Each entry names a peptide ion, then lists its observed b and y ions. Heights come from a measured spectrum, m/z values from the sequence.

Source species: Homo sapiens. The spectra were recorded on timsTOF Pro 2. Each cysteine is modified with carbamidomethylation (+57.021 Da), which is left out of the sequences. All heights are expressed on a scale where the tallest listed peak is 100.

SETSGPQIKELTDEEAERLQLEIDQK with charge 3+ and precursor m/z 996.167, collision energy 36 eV
275.171	88 <y2>
745.409	16 <y6>
800.378	22 <b8>
800.912	74 <y13 2+>
1094.061	64 <y18 2+>
1178.087	58 <b21 2+>
1242.609	35 <b22 2+>
1263.158	88 <y21 2+>
1299.151	100 <b23 2+>
1356.664	68 <b24 2+>

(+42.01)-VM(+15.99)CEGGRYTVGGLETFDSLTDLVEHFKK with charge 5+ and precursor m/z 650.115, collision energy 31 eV
422.276	42 <y3>
508.282	81 <y8 2+>
558.806	100 <y9 2+>
559.335	31 <y4>
615.348	44 <y10 2+>
658.864	41 <y11 2+>
688.378	35 <y5>
716.378	100 <y12 2+>
787.446	39 <y6>
789.912	60 <y13 2+>
840.436	58 <y14 2+>
848.339	30 <b7>
900.530	31 <y7>
904.957	58 <y15 2+>
1015.557	30 <y8>
1116.605	18 <y9>
1316.721	26 <y11>

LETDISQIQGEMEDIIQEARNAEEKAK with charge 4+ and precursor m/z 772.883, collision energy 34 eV
243.134	46 <b2>
346.245	20 <y3>
459.209	20 <b4>
475.287	31 <y4>
508.778	37 <y9 2+>
572.293	72 <b5>
573.299	20 <y10 2+>
637.328	34 <y11 2+>
659.325	15 <b6>
675.367	11 <y6>
693.870	70 <y12 2+>
750.412	40 <y13 2+>
787.383	71 <b7>
789.410	16 <y7>
807.926	53 <y14 2+>
872.447	25 <y15 2+>
900.467	52 <b8>
937.967	66 <y16 2+>
1002.489	32 <y17 2+>
1016.548	23 <y9>
1028.526	27 <b9>
1031.000	100 <y18 2+>
1085.547	12 <b10>
1095.029	63 <y19 2+>
1151.571	48 <y20 2+>
1207.579	38 <b21 2+>
1214.590	26 <b11>
1215.600	22 <y21 2+>
1243.097	20 <b22 2+>
1259.116	28 <y22 2+>
1386.734	16 <y12>

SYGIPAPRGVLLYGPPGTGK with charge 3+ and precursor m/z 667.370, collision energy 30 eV
251.103	26 <b2>
307.169	42 <y7 2+>
308.124	47 <b3>
421.208	35 <b4>
459.256	18 <y5>
556.309	22 <y6>
556.317	58 <b11 2+>
612.859	22 <b12 2+>
613.330	27 <y7>
706.406	39 <y14 2+>
741.925	26 <y15 2+>
776.394	17 <y8>
790.451	100 <y16 2+>
875.504	49 <y18 2+>
889.478	14 <y9>
957.036	22 <y19 2+>
998.542	9 <b10>
1111.626	20 <b11>
1224.710	15 <b12>

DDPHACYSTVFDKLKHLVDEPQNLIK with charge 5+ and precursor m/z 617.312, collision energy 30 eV
244.166	60 <y4 2+>
356.721	62 <y6 2+>
465.173	70 <b4>
473.672	30 <b8 2+>
487.324	45 <y4>
536.210	35 <b5>
615.382	46 <y5>
653.362	46 <y11 2+>
696.241	49 <b6>
712.435	63 <y6>
717.409	60 <y12 2+>
837.999	41 <y14 2+>
841.478	28 <y7>
859.304	24 <b7>
895.512	31 <y15 2+>
956.505	72 <y8>
969.046	100 <y16 2+>
1018.581	49 <y17 2+>
1055.573	55 <y9>
1121.533	28 <b19 2+>
1168.657	22 <y10>

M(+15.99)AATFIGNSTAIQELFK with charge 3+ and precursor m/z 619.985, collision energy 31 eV
389.229	31 <y6 2+>
518.787	67 <y9 2+>
536.308	82 <y4>
538.233	86 <b5>
575.809	100 <y10 2+>
651.317	39 <b6>
664.366	48 <y5>
708.339	48 <b7>
734.396	40 <y13 2+>
777.451	61 <y6>
822.381	26 <b8>
848.488	68 <y7>
855.957	44 <y16 2+>
909.413	45 <b9>
949.535	43 <y8>
1036.567	16 <y9>
1081.498	49 <b11>
1150.610	43 <y10>
1207.632	29 <y11>